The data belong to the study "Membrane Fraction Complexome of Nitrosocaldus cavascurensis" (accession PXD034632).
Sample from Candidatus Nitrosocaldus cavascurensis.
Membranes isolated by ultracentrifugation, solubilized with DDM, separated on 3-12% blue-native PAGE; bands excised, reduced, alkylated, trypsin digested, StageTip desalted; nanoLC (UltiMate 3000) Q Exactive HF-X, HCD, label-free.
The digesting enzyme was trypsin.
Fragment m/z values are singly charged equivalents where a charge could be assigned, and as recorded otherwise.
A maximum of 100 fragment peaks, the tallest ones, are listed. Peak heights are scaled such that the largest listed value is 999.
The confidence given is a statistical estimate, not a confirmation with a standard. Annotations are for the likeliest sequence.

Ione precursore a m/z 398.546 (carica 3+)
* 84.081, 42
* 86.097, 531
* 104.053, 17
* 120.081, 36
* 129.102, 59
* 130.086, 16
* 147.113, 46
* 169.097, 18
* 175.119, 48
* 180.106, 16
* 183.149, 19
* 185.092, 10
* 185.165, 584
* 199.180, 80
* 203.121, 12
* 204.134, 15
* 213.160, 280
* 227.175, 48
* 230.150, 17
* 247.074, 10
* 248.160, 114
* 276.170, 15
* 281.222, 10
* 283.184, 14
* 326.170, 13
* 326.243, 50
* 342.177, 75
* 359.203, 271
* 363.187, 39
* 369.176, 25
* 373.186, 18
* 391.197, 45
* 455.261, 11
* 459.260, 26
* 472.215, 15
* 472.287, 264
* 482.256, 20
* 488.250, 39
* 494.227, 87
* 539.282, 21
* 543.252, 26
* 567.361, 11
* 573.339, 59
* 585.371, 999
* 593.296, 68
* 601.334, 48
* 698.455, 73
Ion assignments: y1 +K 147.113, y2 +T 248.160, y3 +D 363.187, y4 +M 494.227, y5 +V 593.296, b2 +FK 276.170, b3 +D 391.197, b4 +P 488.250, b5 +L 601.334, y1-H2O 129.102, y1-NH3 130.086, y2-H2O 230.150, b3-H2O 373.186, a5 573.339, int DPL 326.170, imm. K-NH3 84.081, imm. L/I 86.097, imm. M 104.053, imm. F 120.081
Sequences that fit:
#1 FKDPLVMDTK (confident)
Mods: none
Share of listed intensity explained: 30%
From protein: DUF432 domain-containing protein (NCAV_1319, A0A2K5AS74)
Measured neutral mass: 1192.616 Da